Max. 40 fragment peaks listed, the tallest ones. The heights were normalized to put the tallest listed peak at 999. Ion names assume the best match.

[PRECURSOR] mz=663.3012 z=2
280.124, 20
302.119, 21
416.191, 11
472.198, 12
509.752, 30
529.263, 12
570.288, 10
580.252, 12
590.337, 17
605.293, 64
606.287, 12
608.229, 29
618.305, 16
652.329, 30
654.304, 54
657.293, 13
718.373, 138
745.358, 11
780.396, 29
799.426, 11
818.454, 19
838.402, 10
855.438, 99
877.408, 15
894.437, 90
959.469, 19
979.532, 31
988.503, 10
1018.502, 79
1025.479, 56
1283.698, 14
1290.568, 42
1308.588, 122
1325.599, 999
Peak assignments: y5 = 605.293; y6 +L = 718.373; y7 +H = 855.438; y8 +Y = 1018.502; y8 2+ = 509.752; b4 = 608.229; y7-NH3 = 838.402; precursor-H2O 2+ = 654.304; precursor = 1325.599
Assignment: C(cam)FYHLDEVSR 0.90
Calculated mass: 1324.5870 Da; Cleavages seen: 4 of 9; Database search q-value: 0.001; Observed mass: 1324.588 Da; Stretches of unproven order: C1-F2, D6-R10

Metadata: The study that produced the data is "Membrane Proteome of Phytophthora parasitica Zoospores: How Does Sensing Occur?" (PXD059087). Derived from Phytophthora nicotianae. Sample details: material: zoospore flagella membrane fraction; time: zoospore stage; medium: V8 liquid medium, then 2% water agar for 7 days, zoospores released in water; extract: membrane-enriched (Mem-PER), SDS-PAGE gel band in-gel tryptic digest. The proteins were cleaved with trypsin. Data acquired on timsTOF Pro.